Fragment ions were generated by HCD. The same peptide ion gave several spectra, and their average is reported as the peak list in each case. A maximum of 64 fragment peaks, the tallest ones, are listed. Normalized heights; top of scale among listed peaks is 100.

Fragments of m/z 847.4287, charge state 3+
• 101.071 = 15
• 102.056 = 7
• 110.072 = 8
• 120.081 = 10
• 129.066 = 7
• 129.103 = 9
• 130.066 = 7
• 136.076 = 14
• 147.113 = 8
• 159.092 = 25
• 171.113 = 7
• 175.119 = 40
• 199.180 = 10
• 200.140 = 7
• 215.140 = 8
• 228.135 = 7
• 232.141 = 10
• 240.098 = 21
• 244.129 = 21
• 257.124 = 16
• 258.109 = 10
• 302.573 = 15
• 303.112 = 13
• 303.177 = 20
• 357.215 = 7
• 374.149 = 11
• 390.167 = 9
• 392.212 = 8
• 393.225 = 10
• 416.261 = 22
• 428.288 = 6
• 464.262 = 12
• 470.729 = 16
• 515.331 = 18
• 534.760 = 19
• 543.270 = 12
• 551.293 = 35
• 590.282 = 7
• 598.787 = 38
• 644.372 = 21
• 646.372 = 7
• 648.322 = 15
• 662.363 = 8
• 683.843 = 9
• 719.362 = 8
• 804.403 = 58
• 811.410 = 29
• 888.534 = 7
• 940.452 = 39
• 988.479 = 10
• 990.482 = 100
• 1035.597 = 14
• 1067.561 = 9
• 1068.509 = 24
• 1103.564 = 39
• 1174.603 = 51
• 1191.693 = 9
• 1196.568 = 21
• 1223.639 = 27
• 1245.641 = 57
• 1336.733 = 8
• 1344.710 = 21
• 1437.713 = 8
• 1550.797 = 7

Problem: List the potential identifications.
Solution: ALAHASPYEQQVAALWC[+57.0215]EVLQR
Chance of being right: 0.99

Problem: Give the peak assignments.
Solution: 990.482 -> y(7); 804.403 -> y(6); 1245.641 -> y(10); 1174.603 -> y(9); 175.119 -> y(1); 1103.564 -> y(8); 940.452 -> b(9); 598.787 -> b(11)++; 551.293 -> b(6); 811.410 -> b(8); 159.092 -> immonium W; 1068.509 -> b(10); 416.261 -> y(3); 644.372 -> y(5); 1196.568 -> b(11); 1344.710 -> y(11); 240.098 -> int. EQ-H2O; 303.177 -> y(2); 534.760 -> b(10)++; 515.331 -> y(4); 470.729 -> b(9)++; 257.124 -> int. QQ; 101.071 -> immonium Q; 136.076 -> immonium Y; 464.262 -> b(5); 258.109 -> int. EQ; 393.225 -> b(4); 390.167 -> int. PYE; 683.843 -> b(13)++; 110.072 -> immonium H; 1437.713 -> b(14); 719.362 -> b(14)++; 1550.797 -> b(15); 171.113 -> int. VA; 102.056 -> immonium E; 228.135 -> int. QV; 200.140 -> int. QV-CO